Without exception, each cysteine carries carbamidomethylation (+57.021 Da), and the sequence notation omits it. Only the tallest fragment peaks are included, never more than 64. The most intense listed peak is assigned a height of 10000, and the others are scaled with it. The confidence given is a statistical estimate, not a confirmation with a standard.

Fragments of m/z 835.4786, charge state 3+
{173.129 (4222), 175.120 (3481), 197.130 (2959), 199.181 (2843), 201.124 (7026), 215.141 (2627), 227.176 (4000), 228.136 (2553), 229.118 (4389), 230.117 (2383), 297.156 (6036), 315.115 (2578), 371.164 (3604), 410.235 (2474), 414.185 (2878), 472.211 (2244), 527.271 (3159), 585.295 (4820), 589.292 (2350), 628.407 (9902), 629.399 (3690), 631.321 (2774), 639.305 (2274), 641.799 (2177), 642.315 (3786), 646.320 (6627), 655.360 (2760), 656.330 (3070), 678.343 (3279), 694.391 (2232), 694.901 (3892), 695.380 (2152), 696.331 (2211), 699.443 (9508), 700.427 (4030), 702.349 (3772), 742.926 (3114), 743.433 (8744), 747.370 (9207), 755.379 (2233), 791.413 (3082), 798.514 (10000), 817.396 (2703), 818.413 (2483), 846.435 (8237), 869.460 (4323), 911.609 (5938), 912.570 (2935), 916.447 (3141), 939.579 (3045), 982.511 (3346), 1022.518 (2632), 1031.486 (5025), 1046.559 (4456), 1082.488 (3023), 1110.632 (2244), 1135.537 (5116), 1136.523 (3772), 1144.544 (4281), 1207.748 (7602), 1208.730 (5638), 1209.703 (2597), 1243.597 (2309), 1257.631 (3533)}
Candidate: DLENLAGPVSLSTPAQLVAPSVVVK, 0.90
Modified residues: none
Elemental formula: C112H190N28O36
Precursor mass error: +9.7 ppm
Bond coverage: 10 of 24
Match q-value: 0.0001
Protein match: Lipopolysaccharide-responsive and beige-like anchor protein (LRBA, P50851)
Order not shown by the fragments: D1-L2, E3-N4, G7-T13, P14-Q16, P20-V22, V23-K25
What each peak is: 173.129: y3(2+) +VVK, 628.407: y6 +PSV, 699.443: y7 +A, 798.514: y8 +V, 911.609: y9 +L, 1207.748: y12 +PAQ, 229.118: b2 +DL, 472.211: b4 +EN, 585.295: b5 +L, 656.330: b6 +A, 639.305: b6-NH3, 696.331: b7-NH3, 201.124: a2, 297.156: internal PAQ

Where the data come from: The biological material was derived from Homo sapiens. Conditions of this sample: material: kidney biopsy, formalin-fixed paraffin-embedded; clinical group: focal segmental glomerulosclerosis (children). The digestion used trypsin. How were the spectra acquired? On Q Exactive HF, using HCD.